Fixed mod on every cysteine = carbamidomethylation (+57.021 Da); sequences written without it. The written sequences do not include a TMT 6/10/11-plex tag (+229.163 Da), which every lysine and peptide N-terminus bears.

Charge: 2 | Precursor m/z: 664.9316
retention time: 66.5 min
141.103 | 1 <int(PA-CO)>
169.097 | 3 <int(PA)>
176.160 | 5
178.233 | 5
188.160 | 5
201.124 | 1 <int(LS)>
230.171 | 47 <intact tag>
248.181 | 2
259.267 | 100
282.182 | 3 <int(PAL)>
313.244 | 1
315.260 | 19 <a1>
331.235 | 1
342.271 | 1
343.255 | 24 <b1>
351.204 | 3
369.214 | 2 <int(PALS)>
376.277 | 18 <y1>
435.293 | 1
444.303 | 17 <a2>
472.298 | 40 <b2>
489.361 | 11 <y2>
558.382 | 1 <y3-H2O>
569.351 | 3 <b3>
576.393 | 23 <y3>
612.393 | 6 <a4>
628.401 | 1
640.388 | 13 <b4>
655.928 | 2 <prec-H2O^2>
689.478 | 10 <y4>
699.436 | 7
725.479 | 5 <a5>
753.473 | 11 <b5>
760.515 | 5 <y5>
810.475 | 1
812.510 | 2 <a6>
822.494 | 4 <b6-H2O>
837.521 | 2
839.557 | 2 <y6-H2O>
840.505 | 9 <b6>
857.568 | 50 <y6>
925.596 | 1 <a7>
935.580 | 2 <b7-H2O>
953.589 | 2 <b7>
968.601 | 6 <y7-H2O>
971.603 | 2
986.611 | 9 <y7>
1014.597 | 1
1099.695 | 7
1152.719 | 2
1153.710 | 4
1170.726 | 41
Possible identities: {"LEPALSLK": "very strong, 99%"}
Modifications: only the fixed ones; Calculated mass: 1327.8481 Da; Bonds covered: 7 of 7; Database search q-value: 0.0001; Source protein: Alanine racemase 2 (alr2, P94494); Observed mass: 1327.849 Da; Stretches of unproven order: none

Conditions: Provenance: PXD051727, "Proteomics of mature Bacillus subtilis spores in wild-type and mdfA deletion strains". The sample material stems from Bacillus subtilis PY79. Experimental condition: strain: PY79; material: mature spores; extract: high pH reversed-phase peptide fraction; fraction: 5. Protein cleavage by trypsin. The instrument in this experiment was Orbitrap Fusion.